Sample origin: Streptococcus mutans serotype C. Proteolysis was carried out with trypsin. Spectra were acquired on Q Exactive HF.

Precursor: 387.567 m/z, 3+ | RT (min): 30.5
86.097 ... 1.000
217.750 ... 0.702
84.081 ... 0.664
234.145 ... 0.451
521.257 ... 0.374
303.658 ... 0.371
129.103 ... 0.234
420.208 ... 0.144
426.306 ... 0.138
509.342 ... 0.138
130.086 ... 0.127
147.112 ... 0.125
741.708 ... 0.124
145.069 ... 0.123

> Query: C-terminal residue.
The residue is lysine (K).

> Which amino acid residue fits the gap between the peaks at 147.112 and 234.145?
The residue matching the gap of 87.033 is serine (S), residue mass 87.032.

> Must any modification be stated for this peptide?
No, nothing to report.

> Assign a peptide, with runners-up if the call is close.
KAIITLTADSK
Assignment confidence: 99%

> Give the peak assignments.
{"immonium L/I": 86.097, "immonium K-NH3": 84.081, "y2": 234.145, "y5": 521.257, "y1-H2O": 129.103, "y4": 420.208, "b4": 426.306, "b5-H2O": 509.342, "y1-NH3": 130.086, "y1": 147.112}

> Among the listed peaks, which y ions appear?
y1, y2, y4 and y5.

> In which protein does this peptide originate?
Large ribosomal subunit protein uL23 (rplW, A0AAX1K133), residues 78 to 88.

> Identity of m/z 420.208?
The identity of the m/z 420.208 peak is y4: the last 4 residues (ADSK), charge 1+.